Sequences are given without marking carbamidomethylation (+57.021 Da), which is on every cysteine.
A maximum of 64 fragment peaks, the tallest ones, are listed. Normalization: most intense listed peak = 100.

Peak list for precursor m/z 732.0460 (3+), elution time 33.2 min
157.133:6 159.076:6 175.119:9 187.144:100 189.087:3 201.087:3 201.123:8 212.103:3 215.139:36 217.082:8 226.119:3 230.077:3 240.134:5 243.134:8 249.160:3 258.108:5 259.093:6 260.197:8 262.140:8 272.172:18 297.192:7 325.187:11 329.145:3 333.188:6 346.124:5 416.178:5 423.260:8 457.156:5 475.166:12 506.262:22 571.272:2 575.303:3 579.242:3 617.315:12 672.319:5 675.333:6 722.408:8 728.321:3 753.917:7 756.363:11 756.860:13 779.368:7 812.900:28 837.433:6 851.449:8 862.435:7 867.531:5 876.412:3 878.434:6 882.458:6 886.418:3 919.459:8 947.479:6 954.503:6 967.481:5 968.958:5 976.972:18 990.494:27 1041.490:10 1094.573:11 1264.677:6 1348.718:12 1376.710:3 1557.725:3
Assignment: TLSEEEIQGIKEN[Deamidated]ALDYIK [fairly confident]
Modifications: deamidation on N13; Elemental formula: C96H156N22O36; Precursor error: +5.0 ppm; Matched intensity: 39%; Backbone bonds with an ion: 8 of 18; Neutral mass: 2193.116 Da; Order not shown by the fragments: T1-L2, S3-E4, E5-Q8, G9-I10, K11-E12, A14-D16, I18-K19
Peak labels: 260.197 -> y2 | 423.260 -> y3 | 722.408 -> y6 | 837.433 -> y7 | 1094.573 -> y9 | 1264.677 -> y11 | 882.458 -> y15++ | 990.494 -> y17++ | 215.139 -> b2 | 187.144 -> a2 | 346.124 -> internal-SEE | 475.166 -> internal-SEEE

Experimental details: Recorded for this sample: organism: SEM1b microbial consortium (Ruminiclostridium thermocellum, Coprothermobacter proteolyticus, Methanothermobacter thermautotrophicus and others); material: cells from culture; medium: spruce cellulose medium; time: 13 h. The proteins underwent trypsin digestion. Instrument: Q Exactive, HCD.